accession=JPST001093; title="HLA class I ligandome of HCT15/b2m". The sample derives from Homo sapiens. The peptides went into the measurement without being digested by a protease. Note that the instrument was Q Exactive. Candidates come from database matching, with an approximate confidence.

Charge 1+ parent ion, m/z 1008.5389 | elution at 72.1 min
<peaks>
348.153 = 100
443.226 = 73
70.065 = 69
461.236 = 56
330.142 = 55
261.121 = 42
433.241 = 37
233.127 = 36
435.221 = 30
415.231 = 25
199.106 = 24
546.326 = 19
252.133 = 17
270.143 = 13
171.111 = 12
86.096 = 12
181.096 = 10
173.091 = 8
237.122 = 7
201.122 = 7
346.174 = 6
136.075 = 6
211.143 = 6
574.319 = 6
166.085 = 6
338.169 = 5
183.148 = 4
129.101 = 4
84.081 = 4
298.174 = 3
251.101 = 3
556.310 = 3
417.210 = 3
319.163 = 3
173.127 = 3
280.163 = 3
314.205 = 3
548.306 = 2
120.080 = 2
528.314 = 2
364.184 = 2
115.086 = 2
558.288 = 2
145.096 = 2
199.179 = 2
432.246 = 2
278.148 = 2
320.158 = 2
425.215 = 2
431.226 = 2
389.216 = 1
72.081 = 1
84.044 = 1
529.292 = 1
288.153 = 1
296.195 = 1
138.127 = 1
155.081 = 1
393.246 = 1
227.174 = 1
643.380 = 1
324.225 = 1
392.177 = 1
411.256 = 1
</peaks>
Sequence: PYSLIPTAF - confident, 99%
Monoisotopic mass: 1007.5328 Da
Precursor error: -1.2 ppm
Intensity explained: 84%
Bonds covered: 7 of 8
Precursor neutral mass: 1007.532 Da
Fragment matches:
mz,ion
70.07,Imm-P
86.10,Imm-L/I
120.08,Imm-F
136.08,Imm-Y
145.10,TA-CO internal
155.08,TA-H2O internal
166.09,y1
171.11,PT-CO internal
173.09,TA internal
173.13,SL-CO internal
181.10,PT-H2O internal
183.15,IP-CO internal
199.11,PT internal
199.18,LI-CO internal
201.12,SL internal
211.14,IP internal
227.17,LI internal
233.13,a2
237.12,y2
251.10,YS internal
252.13,PTA-H2O internal
261.12,b2
270.14,PTA internal
296.20,SLI-H2O internal
314.21,SLI internal
320.16,a3
324.23,LIP internal
338.17,y3
346.17,YSL-H2O internal
348.15,b3
364.18,YSL internal
411.26,SLIP internal
417.21,y4-H2O
433.24,a4
435.22,y4
443.23,b4-H2O
461.24,b4
546.33,a5
548.31,y5
556.31,b5-H2O
574.32,b5
643.38,y6-H2O